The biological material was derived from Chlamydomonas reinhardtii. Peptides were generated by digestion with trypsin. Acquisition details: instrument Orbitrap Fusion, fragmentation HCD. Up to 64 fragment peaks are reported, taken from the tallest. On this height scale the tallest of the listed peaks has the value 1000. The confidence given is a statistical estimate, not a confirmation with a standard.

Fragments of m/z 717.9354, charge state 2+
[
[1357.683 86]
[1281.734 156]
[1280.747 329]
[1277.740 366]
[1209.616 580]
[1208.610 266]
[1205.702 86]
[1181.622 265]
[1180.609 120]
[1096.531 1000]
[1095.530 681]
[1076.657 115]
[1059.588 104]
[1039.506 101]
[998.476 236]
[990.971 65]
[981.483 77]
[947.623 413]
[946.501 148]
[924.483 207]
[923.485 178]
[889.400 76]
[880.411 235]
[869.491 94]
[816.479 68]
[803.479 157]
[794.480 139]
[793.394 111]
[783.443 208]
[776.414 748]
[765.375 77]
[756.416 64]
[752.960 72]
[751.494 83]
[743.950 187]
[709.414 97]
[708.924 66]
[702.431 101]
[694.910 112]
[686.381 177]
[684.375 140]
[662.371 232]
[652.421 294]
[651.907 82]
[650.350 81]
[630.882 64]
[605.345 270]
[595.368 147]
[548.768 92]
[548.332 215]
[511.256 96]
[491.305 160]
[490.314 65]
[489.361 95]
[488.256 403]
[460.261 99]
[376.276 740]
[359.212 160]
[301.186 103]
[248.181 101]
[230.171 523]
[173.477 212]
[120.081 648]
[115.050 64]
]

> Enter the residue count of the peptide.
Number of residues: 8.

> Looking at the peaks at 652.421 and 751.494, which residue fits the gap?
A difference of 99.073 is observed; it matches valine (V), residue mass 99.068.

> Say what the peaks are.
376.276 → y1 +K[+229.1629]
489.361 → y2 +I
652.421 → y3 +Y
751.494 → y4 +V
947.623 → y6 +PV
1076.657 → y7 +E
359.212 → b1 +[+229.1629]-E
488.256 → b2 +E
684.375 → b4 +PV
783.443 → b5 +V
946.501 → b6 +Y
1059.588 → b7 +I
460.261 → a2
708.924 → prec-H2O^2
709.414 → prec-NH3^2
230.171 → whole tag

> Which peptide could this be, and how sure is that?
{"[+229.1629]-EEPVVYIK[+229.1629]": "99%"}

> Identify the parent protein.
Paladin (CHLRE_01g054800v5, A0A2K3E8A8), residues 511 to 518.

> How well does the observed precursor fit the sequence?
Error in ppm: +1.9 (calculated m/z 717.9341).

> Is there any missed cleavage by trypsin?
No.

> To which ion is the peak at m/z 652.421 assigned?
Identity of m/z 652.421: y3 - the last 3 residues (YIK), charge 1+.